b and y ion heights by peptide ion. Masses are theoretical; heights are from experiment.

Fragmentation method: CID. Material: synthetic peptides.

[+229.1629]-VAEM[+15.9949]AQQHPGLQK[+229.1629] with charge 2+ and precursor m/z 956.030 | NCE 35
329.239	37	b1
376.276	55	y1
400.276	19	b2
504.334	37	y2
529.318	111	b3
617.418	37	y3
674.440	92	y4
676.354	37	b4
691.874	19	y10(2+)
747.391	19	b5
771.493	999	y5
791.914	55	y12(2+)
875.449	74	b6
908.552	185	y6
1003.508	92	b7
1036.610	37	y7
1140.567	278	b8
1164.669	37	y8
1235.706	74	y9
1382.741	19	y10
1407.725	37	b11
1535.784	37	b12

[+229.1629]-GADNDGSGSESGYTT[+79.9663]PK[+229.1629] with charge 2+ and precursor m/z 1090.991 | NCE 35
376.276	40	y1
473.256	999	b3
587.299	30	b4
639.794	30	y9(2+)
654.343	10	y3
702.326	410	b5
755.390	20	y4
846.379	40	b7
903.401	40	b8
918.453	20	y5
975.475	30	y6
990.433	30	b9
1062.507	50	y7
1119.475	50	b10
1206.507	30	b11
1263.529	20	b12
1335.603	10	y10
1426.592	40	b13
1479.657	150	y12
1527.640	40	b14
1594.683	70	y13
1708.654	40	b15

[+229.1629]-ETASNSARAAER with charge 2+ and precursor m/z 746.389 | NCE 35
304.162	18	y2
359.213	127	b1
375.199	18	y3
437.728	54	y8(2+)
446.236	127	y4
460.260	73	b2
523.775	54	b8(2+)
531.298	73	b3
559.294	36	b9(2+)
567.286	563	y11(2+)
594.812	145	b10(2+)
618.330	36	b4
659.333	999	b11(2+)
673.374	73	y6
732.373	145	b5
760.406	36	y7
819.405	91	b6
890.442	54	b7
961.481	36	y9
1032.518	73	y10
1046.543	127	b8
1133.566	54	y11
1317.660	563	b11

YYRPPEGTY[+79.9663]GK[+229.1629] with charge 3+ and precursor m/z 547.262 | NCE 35
242.121	20	b3(2+)
327.134	100	b2
338.667	90	y3(2+)
339.174	40	b5(2+)
376.276	130	y1
389.191	230	y4(2+)
403.695	40	b6(2+)
417.702	330	y5(2+)
432.206	40	b7(2+)
433.297	350	y2
482.730	90	b8(2+)
483.235	709	b3
530.749	290	y7(2+)
579.276	999	y8(2+)
580.288	230	b4
604.245	240	b9(2+)
632.755	20	b10(2+)
657.326	829	y9(2+)
676.327	180	y3
677.341	90	b5
738.858	50	y10(2+)
777.375	20	y4
806.383	140	b6
834.396	20	y5
863.405	70	b7
964.452	20	b8
1060.491	10	y7

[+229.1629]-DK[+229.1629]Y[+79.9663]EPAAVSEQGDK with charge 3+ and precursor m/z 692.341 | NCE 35
262.140	30	y2
288.635	30	y5(2+)
319.161	80	y3
332.151	10	y6(2+)
345.197	120	b1
351.731	50	b2(2+)
417.204	30	y8(2+)
447.220	180	y4
452.722	20	y9(2+)
473.246	130	b3(2+)
501.249	90	y10(2+)
537.767	569	b4(2+)
565.770	70	y11(2+)
576.262	130	y5
586.294	130	b5(2+)
621.812	430	b6(2+)
657.331	999	b7(2+)
663.294	290	y6
702.455	60	b2
706.865	440	b8(2+)
750.381	120	b9(2+)
762.363	150	y7
814.902	170	b10(2+)
833.400	150	y8
865.914	210	y13(2+)
878.932	130	b11(2+)
904.437	70	y9
907.442	50	b12(2+)
945.485	30	b3
964.956	400	b13(2+)
1001.490	240	y10
1074.527	70	b4
1130.532	30	y11
1242.617	20	b6
1313.654	20	b7
1373.562	10	y12

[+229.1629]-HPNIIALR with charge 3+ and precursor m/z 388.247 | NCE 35
175.119	30	y1
184.118	20	b1(2+)
236.666	20	y4(2+)
288.203	40	y2
289.666	380	b3(2+)
346.208	320	b4(2+)
359.240	430	y3
367.229	889	b1
398.756	999	y7(2+)
402.750	40	b5(2+)
438.269	50	b6(2+)
472.324	450	y4
578.325	30	b3
585.408	210	y5
691.409	20	b4
699.451	50	y6

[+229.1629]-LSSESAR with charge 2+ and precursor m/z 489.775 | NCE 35
175.119	470	y1
231.619	50	y4(2+)
246.156	70	y2
275.135	30	y5(2+)
318.651	20	y6(2+)
333.188	929	y3
343.254	240	b1
430.286	170	b2
462.231	270	y4
517.318	120	b3
549.263	70	y5
636.295	450	y6
646.361	999	b4
733.393	320	b5
804.430	529	b6

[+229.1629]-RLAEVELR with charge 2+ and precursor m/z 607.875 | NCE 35
175.119	40	y1
288.203	809	y2
350.221	30	b4(2+)
386.271	90	b1
399.755	30	b5(2+)
417.246	10	y3
464.277	120	b6(2+)
499.355	30	b2
516.314	280	y4
520.819	160	b7(2+)
570.393	60	b3
645.357	10	y5
699.435	260	b4
716.394	40	y6
798.503	60	b5
829.478	170	y7
927.546	999	b6
1040.630	150	b7

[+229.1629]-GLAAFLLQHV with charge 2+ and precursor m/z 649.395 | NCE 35
255.145	330	y2
287.192	10	b1
378.724	20	y6(2+)
383.204	50	y3
400.276	30	b2
449.761	10	y8(2+)
471.313	60	b3
496.288	60	y4
506.303	20	y9(2+)
542.350	120	b4
590.856	999	b9(2+)
609.372	50	y5
689.418	240	b5
756.440	30	y6
802.502	450	b6
827.477	20	y7
898.515	20	y8
915.586	410	b7
1043.645	969	b8

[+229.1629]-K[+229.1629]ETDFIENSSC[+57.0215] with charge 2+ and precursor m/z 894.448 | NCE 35
266.081	20	y2
353.113	20	y3
467.155	509	y4
540.310	340	b5(2+)
587.428	100	b1
596.198	70	y5
596.853	410	b6(2+)
661.374	809	b7(2+)
709.282	100	y6
716.471	130	b2
718.395	999	b8(2+)
761.911	749	b9(2+)
805.427	400	b10(2+)
817.518	60	b3
856.351	150	y7
932.545	749	b4
1072.425	20	y9
1079.614	250	b5
1192.698	410	b6
1321.740	290	b7
1435.783	100	b8
1522.815	30	b9
1609.847	10	b10

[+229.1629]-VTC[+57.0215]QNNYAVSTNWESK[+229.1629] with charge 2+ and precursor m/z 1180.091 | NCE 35
329.239	20	b1
376.276	80	y1
430.286	50	b2
463.308	230	y2
590.317	70	b3
592.350	150	y3
718.376	90	b4
778.430	170	y4
821.407	20	y12(2+)
832.418	150	b5
892.473	200	y5
946.461	320	b6
965.452	10	y14(2+)
993.520	210	y6
1015.976	30	y15(2+)
1080.552	999	y7
1109.525	450	b7
1250.658	340	y9
1279.630	559	b9
1366.662	120	b10
1413.721	140	y10
1467.710	30	b11
1527.764	110	y11
1581.753	80	b12
1641.807	90	y12
1767.832	40	b13
1769.866	50	y13
1896.875	110	b14
1929.896	40	y14
1983.907	50	b15

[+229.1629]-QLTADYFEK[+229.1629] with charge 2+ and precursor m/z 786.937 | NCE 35
358.229	350	b1
376.276	260	y1
471.313	230	b2
505.318	140	y2
572.361	200	b3
643.398	120	b4
652.387	180	y3
758.425	969	b5
815.450	999	y4
921.488	150	b6
930.477	210	y5
1001.514	240	y6
1068.556	110	b7
1102.562	370	y7
1197.599	220	b8
1215.646	350	y8

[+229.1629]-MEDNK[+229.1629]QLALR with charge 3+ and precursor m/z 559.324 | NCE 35
175.119	70	y1
288.203	20	y2
359.240	40	y3
361.211	30	b1
472.324	30	y4
479.324	30	y6(2+)
490.253	60	b2
536.345	999	y7(2+)
538.794	110	b5(2+)
593.859	90	y8(2+)
600.383	20	y5
602.823	190	b6(2+)
605.280	460	b3
658.380	100	y9(2+)
659.365	220	b7(2+)
694.884	559	b8(2+)
719.323	20	b4
751.426	350	b9(2+)

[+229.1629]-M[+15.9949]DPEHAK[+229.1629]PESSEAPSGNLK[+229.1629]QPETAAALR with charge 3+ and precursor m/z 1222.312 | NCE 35
428.197	245	b5(2+)
492.233	123	b2
602.362	53	y6
642.345	35	b7(2+)
713.933	18	y11(2+)
718.328	53	b4
755.392	35	b9(2+)
770.954	35	y12(2+)
799.465	35	y13(2+)
828.457	158	y8
855.387	35	b5
891.507	175	y15(2+)
906.946	70	b12(2+)
926.424	35	b6
927.026	245	y16(2+)
942.464	53	b13(2+)
956.516	70	y9
991.547	35	y17(2+)
1035.063	53	y18(2+)
1078.579	140	y19(2+)
1120.039	35	b17(2+)
1143.100	53	y20(2+)
1176.581	53	b18(2+)
1191.627	351	y21(2+)
1283.682	123	b7
1313.774	35	y10
1355.210	88	b19(2+)
1370.256	193	y22(2+)
1405.774	140	y23(2+)
1419.239	158	b20(2+)
1426.858	18	y11
1474.304	316	y24(2+)
1509.777	70	b9
1532.287	105	b22(2+)
1582.811	18	b23(2+)
1587.351	999	y26(2+)
1618.329	18	b24(2+)
1644.865	70	y27(2+)
1653.848	18	b25(2+)
1745.908	140	b27(2+)
1782.007	105	y15
1812.884	53	b12
1853.044	53	y16
1883.921	18	b13